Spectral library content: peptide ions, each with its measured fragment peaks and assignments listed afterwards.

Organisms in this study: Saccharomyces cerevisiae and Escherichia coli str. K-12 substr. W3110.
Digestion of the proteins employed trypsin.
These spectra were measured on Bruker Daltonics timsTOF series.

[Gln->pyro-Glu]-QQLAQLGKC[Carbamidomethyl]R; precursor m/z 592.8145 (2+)
239.115: 12
241.101: 8
249.124: 5
295.183: 5
318.127: 9 "y(2)-NH3"
322.189: 7
325.178: 18
325.188: 11 "a(3)"
326.198: 4
327.659: 6
350.188: 8
353.178: 90 "b(3)"
384.229: 5
395.142: 8
395.190: 9
424.217: 7 "b(4)"
424.240: 6
426.212: 5
435.294: 6
463.253: 6 "y(3)"
473.270: 8 "y(8)++"
474.264: 6
482.301: 5
482.679: 13
483.258: 6
506.277: 6
506.769: 6
520.269: 100 "y(4)"
520.386: 4
530.242: 5
535.246: 6 "b(5)-NH3"
537.797: 15
552.282: 6 "b(5)"
569.302: 4
584.300: 10 "prec-NH3++"
589.327: 6
614.279: 11
616.336: 12
633.355: 62 "y(5)"
647.379: 5
666.354: 5
677.369: 7
690.377: 6
702.332: 5
706.361: 5
726.365: 13
737.460: 4
744.384: 16 "y(6)-NH3"
744.425: 7
761.405: 66 "y(6)"
761.438: 7
797.397: 5
799.413: 7
815.420: 34 "y(7)-NH3"
817.078: 5
832.445: 68 "y(7)"
842.440: 5
885.424: 5
945.526: 11 "y(8)"
947.538: 8
984.540: 8
1012.572: 5
1031.485: 5
1185.628: 65
Match probability: 0.99

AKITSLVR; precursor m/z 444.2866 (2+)
222.086: 5
227.172: 6
242.191: 11
255.154: 10
255.175: 6
274.079: 4
275.190: 6
284.161: 13
286.166: 5
295.216: 5 "b(3)-H2O"
301.198: 8
309.176: 6
313.144: 8
313.224: 11 "b(3)"
330.195: 5
341.195: 5
370.167: 5
370.253: 4
371.252: 5
380.175: 6
385.209: 5
387.688: 11
393.256: 7
406.870: 8
409.260: 8
415.159: 5
416.246: 4
416.275: 6
432.228: 5
442.195: 5
451.173: 4
468.214: 4
469.212: 4
469.268: 4
470.306: 6
474.309: 12 "y(4)"
501.303: 5 "b(5)"
514.318: 4
515.302: 12
531.328: 11
546.323: 5
557.342: 14 "y(5)-H2O"
568.270: 4
571.242: 4
575.353: 86 "y(5)"
587.287: 7
628.305: 4
630.448: 7
642.348: 5
644.407: 13
645.394: 4
658.420: 4
670.415: 5
679.410: 4
687.423: 4
688.435: 100 "y(6)"
698.408: 9
698.429: 5
715.367: 4
728.379: 6
732.418: 4
745.405: 5
746.423: 6
816.515: 4
Match probability: 0.99

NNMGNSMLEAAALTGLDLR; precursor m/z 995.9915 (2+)
229.092: 2 "b(2)"
288.204: 3 "y(2)"
303.110: 1 "internal NMG"
403.233: 2 "y(3)"
404.231: 2
417.157: 1 "b(4)"
516.312: 2 "y(4)"
531.196: 3 "b(5)"
573.333: 7 "y(5)"
600.201: 1
618.231: 4 "b(6)"
656.243: 1
673.267: 2
674.380: 11 "y(6)"
709.844: 1
714.235: 1
715.217: 3
731.263: 1 "b(7)-H2O"
732.241: 2 "b(7)-NH3"
733.252: 3
749.268: 2 "b(7)"
787.464: 6
787.469: 4 "y(7)"
804.338: 1
828.296: 1
845.324: 4 "b(8)-NH3"
846.394: 1
858.503: 12 "y(8)"
862.354: 5 "b(8)"
881.917: 1
881.941: 2 "y(17)++"
904.955: 2
929.536: 9 "y(9)"
957.343: 1
974.363: 3 "b(9)-NH3"
975.950: 1
978.471: 2
991.399: 4 "b(9)"
998.485: 7
1000.569: 9 "y(10)"
1046.402: 2
1061.430: 3
1115.450: 4 "b(11)-H2O"
1119.258: 1
1129.613: 10 "y(11)"
1133.470: 4 "b(11)"
1187.476: 1 "b(12)-NH3"
1204.508: 3 "b(12)"
1239.661: 1
1242.704: 6 "y(12)"
1317.580: 1 "b(13)"
1373.751: 2 "y(13)"
1460.733: 3
1631.829: 2 "y(16)"
1763.897: 2
1811.854: 1
1875.879: 1
1942.979: 2
1944.784: 2
1956.931: 4
1971.934: 28
1973.846: 1
1976.927: 4
1990.960: 100 "prec"
Match probability: 0.99

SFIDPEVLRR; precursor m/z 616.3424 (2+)
207.114: 3 "a(2)"
226.838: 2
235.108: 2 "b(2)"
316.151: 2
348.194: 2 "b(3)"
362.239: 2
376.236: 2 "y(6)-H2O++"
387.268: 3
394.235: 2
427.287: 2
431.721: 2
434.236: 2 "y(7)-NH3++"
443.754: 2
445.213: 3 "b(4)-H2O"
463.216: 2 "b(4)"
463.242: 2
500.764: 2
525.361: 2 "y(4)-H2O"
533.268: 2
543.367: 2 "y(4)"
558.351: 2
558.378: 2
559.361: 2
572.838: 2 "y(9)++"
573.966: 1
586.819: 1
595.352: 7 "internal PEVLR"
599.747: 2
607.847: 2
613.363: 5
640.367: 2
645.682: 2
648.308: 3
649.318: 4
654.401: 4 "y(5)-H2O"
655.389: 5 "y(5)-NH3"
700.898: 2
709.433: 5
719.348: 4
720.370: 2
727.454: 1
728.391: 2
751.467: 3 "y(6)-H2O"
752.438: 21 "y(6)-NH3"
755.445: 2
759.418: 2
769.466: 85 "y(6)"
782.068: 2
847.450: 2
848.447: 6
853.469: 2
857.373: 2
867.471: 6 "y(7)-NH3"
875.459: 2
884.491: 5 "y(7)"
916.514: 2
980.549: 3 "y(8)-NH3"
990.535: 2
997.588: 2 "y(8)"
1075.579: 2
1097.588: 2
1128.611: 2
1188.651: 5
1231.677: 100 "prec"
Match probability: 0.99

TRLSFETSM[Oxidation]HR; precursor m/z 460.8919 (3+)
241.130: 6 "b(2)-NH3"
248.147: 12
248.155: 8
274.145: 6
295.160: 10
298.122: 6
359.156: 7
360.204: 7
370.195: 10
371.240: 10 "b(3)"
375.181: 24 "y(9)+++"
377.230: 8
381.182: 6
387.148: 7
395.217: 31 "y(3)-CH4SO"
403.177: 7
405.227: 9
430.226: 7
430.276: 35 "a(4)"
438.245: 6
440.265: 11 "b(4)-H2O"
441.240: 8 "b(4)-NH3"
458.275: 100 "b(4)"
458.293: 8
459.224: 6
476.776: 10
479.255: 6
482.246: 21 "y(4)-CH4SO"
482.261: 9
499.247: 7
516.247: 8
516.314: 6
517.282: 7
523.298: 8
525.272: 9
529.224: 8 "y(4)-NH3"
533.315: 6
541.290: 7
541.821: 7
542.279: 6
546.246: 18 "y(4)"
554.267: 13
557.264: 10
559.342: 7
576.248: 6
577.344: 93 "a(5)"
583.295: 54 "y(5)-CH4SO"
605.337: 30 "b(5)"
605.357: 6
612.332: 7
616.301: 7
639.352: 8
648.290: 15
694.319: 21
706.387: 28 "a(6)"
713.346: 8
734.385: 13 "b(6)"
758.329: 10 "y(6)-H2O"
774.374: 7
816.483: 9
844.457: 7
859.419: 7
880.318: 6
970.558: 17
Match probability: 0.99